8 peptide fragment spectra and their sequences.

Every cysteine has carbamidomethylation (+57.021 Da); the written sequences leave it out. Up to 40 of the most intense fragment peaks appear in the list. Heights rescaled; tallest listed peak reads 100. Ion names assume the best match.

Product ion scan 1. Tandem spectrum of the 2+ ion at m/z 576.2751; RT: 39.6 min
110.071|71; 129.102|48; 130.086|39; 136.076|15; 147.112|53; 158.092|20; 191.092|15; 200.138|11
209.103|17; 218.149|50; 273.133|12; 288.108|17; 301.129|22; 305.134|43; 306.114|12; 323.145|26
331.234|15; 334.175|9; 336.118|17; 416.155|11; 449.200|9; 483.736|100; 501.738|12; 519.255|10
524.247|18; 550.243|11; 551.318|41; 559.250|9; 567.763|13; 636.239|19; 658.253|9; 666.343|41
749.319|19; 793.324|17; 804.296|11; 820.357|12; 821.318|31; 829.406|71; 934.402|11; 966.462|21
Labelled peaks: {"y1": 147.112, "y2": 218.149, "y3": 331.234, "y5": 551.318, "y6": 666.343, "y7": 829.406, "y8": 966.462, "y8(2+)": 483.736, "y9(2+)": 519.255, "b3": 323.145, "b6": 658.253, "b7": 821.318, "b8": 934.402, "y1-18": 129.102, "y1-17": 130.086, "y2-18": 200.138, "b3-18": 305.134, "b7-17": 804.296, "a2": 158.092, "a7": 793.324, "parent-17(2+)": 567.763, "int(AH)": 209.103, "int(HY-28)": 273.133, "int(HY)": 301.129, "int(GYL)": 334.175, "int(YDG)": 336.118, "int(HYD)": 416.155, "int(DGYL)": 449.200, "imm H": 110.071, "imm Y": 136.076}
Best candidate: NAHYDGYLAK
How sure: 0.99
Lower-ranked matches: none found

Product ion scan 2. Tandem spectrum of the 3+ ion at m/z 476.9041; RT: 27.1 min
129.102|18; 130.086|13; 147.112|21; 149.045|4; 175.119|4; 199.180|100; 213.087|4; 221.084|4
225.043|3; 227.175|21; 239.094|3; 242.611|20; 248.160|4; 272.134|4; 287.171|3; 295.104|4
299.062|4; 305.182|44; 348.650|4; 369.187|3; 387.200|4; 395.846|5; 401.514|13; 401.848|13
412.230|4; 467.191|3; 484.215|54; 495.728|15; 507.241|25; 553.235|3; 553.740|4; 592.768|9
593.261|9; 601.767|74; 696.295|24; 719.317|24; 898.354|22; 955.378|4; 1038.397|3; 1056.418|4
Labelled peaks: {"y1": 147.112, "y2": 248.160, "y3": 305.182, "y5": 507.241, "y7": 719.317, "y9(2+)": 495.728, "y11(2+)": 601.767, "y11(3+)": 401.514, "b2": 227.175, "y1-18": 129.102, "y1-17": 130.086, "y3-18": 287.171, "y11-18(2+)": 592.768, "a2": 199.180, "int(PD)": 213.087, "int(DR)": 272.134, "int(PDR)": 369.187, "int(PDRD)": 484.215, "int(PDRDPD)": 696.295, "y11(3+) M+1": 401.848}
Best candidate: LLPDRDPDSDGTK
How sure: 0.99
Lower-ranked matches: none found

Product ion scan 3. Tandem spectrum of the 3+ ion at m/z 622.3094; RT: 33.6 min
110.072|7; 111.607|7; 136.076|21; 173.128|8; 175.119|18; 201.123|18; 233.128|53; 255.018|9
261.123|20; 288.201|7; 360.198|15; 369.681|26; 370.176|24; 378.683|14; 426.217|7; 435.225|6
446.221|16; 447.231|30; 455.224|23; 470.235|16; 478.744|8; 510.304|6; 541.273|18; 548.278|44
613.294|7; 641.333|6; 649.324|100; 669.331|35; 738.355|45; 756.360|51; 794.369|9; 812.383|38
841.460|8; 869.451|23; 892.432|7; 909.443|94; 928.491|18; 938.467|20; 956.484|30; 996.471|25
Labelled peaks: {"y1": 175.119, "y3": 360.198, "y4": 447.231, "y5": 548.278, "y6": 649.324, "y7": 812.383, "y8": 909.443, "y8(2+)": 455.224, "y9": 996.471, "b4": 470.235, "b5": 541.273, "b6": 669.331, "b7": 756.360, "b7(2+)": 378.683, "b8": 869.451, "b8(2+)": 435.225, "b9": 956.484, "b9(2+)": 478.744, "y7-18": 794.369, "y8-18(2+)": 446.221, "b7-18": 738.355, "b7-18(2+)": 369.681, "b7-17(2+)": 370.176, "b8-18(2+)": 426.217, "b9-18": 938.467, "a6": 641.333, "int(SL-28)": 173.128, "int(SL)": 201.123, "int(PY-28)": 233.128, "int(PY)": 261.123, "imm Y": 136.076}
Best candidate: SRPEAQSLSPYTTSANR
How sure: 0.99
Lower-ranked matches: none found

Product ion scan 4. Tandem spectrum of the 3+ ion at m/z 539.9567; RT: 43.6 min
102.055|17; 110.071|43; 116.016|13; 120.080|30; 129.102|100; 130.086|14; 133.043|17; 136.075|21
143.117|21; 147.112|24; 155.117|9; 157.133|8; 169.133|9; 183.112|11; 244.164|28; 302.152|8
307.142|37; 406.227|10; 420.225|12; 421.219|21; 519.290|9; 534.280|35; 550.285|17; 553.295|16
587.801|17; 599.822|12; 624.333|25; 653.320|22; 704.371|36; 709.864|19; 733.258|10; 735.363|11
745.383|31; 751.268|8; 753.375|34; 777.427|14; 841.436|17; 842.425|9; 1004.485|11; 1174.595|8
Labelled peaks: {"y1": 147.112, "y2": 307.142, "y3": 420.225, "y4": 519.290, "y6": 704.371, "y7": 841.436, "y7(2+)": 421.219, "y8": 1004.485, "y10": 1174.595, "y10(2+)": 587.801, "y11(2+)": 653.320, "y12(2+)": 709.864, "y13(2+)": 745.383, "b7": 777.427, "b10(2+)": 550.285, "b11(2+)": 599.822, "y1-18": 129.102, "y1-17": 130.086, "b2-17": 183.112, "parent-17(3+)": 534.280, "int(LMG)": 302.152, "imm H": 110.071, "imm C(cam)": 133.043, "imm Y": 136.075}
Best candidate: KALMGLYHGQVLCK
How sure: 0.99
Lower-ranked matches: none found

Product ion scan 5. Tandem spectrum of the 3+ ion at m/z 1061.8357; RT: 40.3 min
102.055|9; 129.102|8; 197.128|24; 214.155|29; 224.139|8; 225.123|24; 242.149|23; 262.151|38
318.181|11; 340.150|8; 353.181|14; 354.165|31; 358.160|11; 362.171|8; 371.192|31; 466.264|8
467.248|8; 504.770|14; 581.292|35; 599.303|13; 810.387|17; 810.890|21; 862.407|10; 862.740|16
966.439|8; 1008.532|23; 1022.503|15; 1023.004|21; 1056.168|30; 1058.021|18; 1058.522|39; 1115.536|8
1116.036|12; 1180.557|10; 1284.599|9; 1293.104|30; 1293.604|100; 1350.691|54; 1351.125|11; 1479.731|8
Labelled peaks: {"y2": 262.151, "y8": 1008.532, "y8(2+)": 504.770, "y12(2+)": 810.387, "y16(2+)": 1022.503, "y17(2+)": 1058.021, "y18(2+)": 1115.536, "y21(2+)": 1293.104, "b2": 242.149, "b3": 371.192, "b5": 599.303, "y21-17(2+)": 1284.599, "b2-18": 224.139, "b2-17": 225.123, "b3-18": 353.181, "b3-17": 354.165, "b4-18": 466.264, "b4-17": 467.248, "b5-18": 581.292, "a2": 214.155, "parent-17(3+)": 1056.168, "int(PV)": 197.128, "int(ELD-18)": 340.150, "int(ELD)": 358.160, "imm E": 102.055, "y12(2+) M+1": 810.890, "y16(2+) M+1": 1023.004, "y17(2+) M+1": 1058.522, "y18(2+) M+1": 1116.036}
Best candidate: QLELDPEEDAPVLDWFYDHQPLRDSR
How sure: 0.90
Lower-ranked matches: none found

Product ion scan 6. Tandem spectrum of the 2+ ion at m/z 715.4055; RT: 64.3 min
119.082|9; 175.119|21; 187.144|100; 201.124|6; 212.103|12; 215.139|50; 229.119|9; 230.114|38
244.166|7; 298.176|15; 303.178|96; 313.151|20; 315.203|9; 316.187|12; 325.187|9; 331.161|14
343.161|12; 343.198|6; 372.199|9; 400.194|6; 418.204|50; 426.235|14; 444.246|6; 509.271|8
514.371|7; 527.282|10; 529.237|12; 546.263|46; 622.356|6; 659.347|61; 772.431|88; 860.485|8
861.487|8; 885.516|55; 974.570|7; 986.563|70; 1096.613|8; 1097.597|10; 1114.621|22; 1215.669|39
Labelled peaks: {"y1": 175.119, "y3": 303.178, "y4": 418.204, "y5": 546.263, "y6": 659.347, "y7": 772.431, "y8": 885.516, "y9": 986.563, "y10": 1114.621, "y11": 1215.669, "b2": 215.139, "b3": 316.187, "b4": 444.246, "y4-18": 400.194, "y5-17": 529.237, "y10-18": 1096.613, "y10-17": 1097.597, "b3-18": 298.176, "b4-18": 426.235, "b5-18": 527.282, "a2": 187.144, "int(TQ-18)": 212.103, "int(TQ)": 230.114, "int(TQT-18)": 313.151, "int(LTQ-18)": 325.187, "int(TQT)": 331.161, "int(LTQ)": 343.198}
Best candidate: TLTQTLLIQN[Deamidated]GAR
How sure: 0.99
Lower-ranked matches: none found

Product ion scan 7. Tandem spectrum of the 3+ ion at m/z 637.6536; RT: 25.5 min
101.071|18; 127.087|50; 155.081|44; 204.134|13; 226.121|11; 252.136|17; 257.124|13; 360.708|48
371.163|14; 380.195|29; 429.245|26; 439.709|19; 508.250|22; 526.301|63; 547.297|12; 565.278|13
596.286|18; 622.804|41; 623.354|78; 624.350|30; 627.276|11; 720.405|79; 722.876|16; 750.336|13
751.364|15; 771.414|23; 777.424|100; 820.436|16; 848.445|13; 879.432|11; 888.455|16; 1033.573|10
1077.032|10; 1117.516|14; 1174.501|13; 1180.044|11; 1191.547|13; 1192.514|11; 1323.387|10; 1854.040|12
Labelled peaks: {"y2": 204.134, "y4": 429.245, "y5": 526.301, "y6": 623.354, "y7": 720.405, "y7(2+)": 360.708, "y8": 777.424, "b2": 155.081, "b3": 252.136, "b4": 380.195, "b5": 508.250, "b6": 565.278, "b12": 1191.547, "y9-17": 888.455, "b11-17": 1117.516, "b12-17": 1174.501, "a2": 127.087, "int(PQ)": 226.121, "int(QQ)": 257.124, "imm Q": 101.071}
Best candidate: GPPQQGGQQQQGPPPPQGK
How sure: 0.99
Lower-ranked matches: none found

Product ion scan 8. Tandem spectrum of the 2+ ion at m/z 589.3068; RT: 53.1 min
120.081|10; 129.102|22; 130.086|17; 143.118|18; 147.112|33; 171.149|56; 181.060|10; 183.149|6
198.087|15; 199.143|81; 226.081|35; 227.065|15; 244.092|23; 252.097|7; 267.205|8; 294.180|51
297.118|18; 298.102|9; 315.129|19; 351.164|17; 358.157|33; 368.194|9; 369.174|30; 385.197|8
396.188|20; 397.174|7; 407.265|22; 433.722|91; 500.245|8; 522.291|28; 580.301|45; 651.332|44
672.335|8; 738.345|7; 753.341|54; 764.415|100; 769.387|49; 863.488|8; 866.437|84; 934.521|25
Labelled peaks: {"y1": 147.112, "y2": 294.180, "y3": 407.265, "y4": 522.291, "y5": 651.332, "y6": 764.415, "y7": 863.488, "y8": 934.521, "b2": 244.092, "b3": 315.129, "y1-18": 129.102, "y1-17": 130.086, "b2-18": 226.081, "b2-17": 227.065, "b3-18": 297.118, "b3-17": 298.102, "b4-18": 396.188, "b4-17": 397.174, "b7-18": 753.341, "parent-18(2+)": 580.301, "int(LED)": 358.157, "imm F": 120.081}
Best candidate: QDAVLEDIFK
How sure: 0.99
Lower-ranked matches: none found

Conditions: The origin of the sample is Homo sapiens. Spectra were acquired by HCD fragmentation.